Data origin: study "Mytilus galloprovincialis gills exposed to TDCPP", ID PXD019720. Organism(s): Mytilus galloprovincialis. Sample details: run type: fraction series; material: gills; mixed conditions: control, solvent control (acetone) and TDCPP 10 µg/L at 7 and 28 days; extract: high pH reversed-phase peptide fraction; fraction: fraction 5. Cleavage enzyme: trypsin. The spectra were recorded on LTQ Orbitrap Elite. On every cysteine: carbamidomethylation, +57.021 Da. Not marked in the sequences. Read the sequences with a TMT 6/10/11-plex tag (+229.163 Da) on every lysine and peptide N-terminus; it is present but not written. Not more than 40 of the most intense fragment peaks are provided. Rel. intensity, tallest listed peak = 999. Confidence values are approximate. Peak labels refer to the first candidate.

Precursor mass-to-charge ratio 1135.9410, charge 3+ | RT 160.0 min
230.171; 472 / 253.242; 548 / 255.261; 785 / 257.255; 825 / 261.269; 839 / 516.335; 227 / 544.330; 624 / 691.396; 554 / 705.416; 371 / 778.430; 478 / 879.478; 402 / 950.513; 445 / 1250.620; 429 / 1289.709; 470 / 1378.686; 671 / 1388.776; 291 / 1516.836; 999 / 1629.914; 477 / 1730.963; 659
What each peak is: 705.416 y4; 1289.709 y9; 1388.776 y10; 1516.836 y11; 1629.914 y12; 1730.963 y13; 544.330 b3; 691.396 b4; 778.430 b5; 879.478 b6; 950.513 b7; 1250.620 b10; 1378.686 b11; 516.335 a3; 230.171 whole tag
Candidates, best first:
  SQVFSTAADNQPTVTIQVLEGERPMTK (very high, 99%)
Calculated mass: 3404.8016 Da; Error: -0.1 ppm; Matched intensity: 72%; Bond coverage: 13 of 26; Neutral mass: 3404.801 Da; Residues whose order the peaks leave open: S1-V3, A8-N10, P12-V14, L19-R23, P24-K27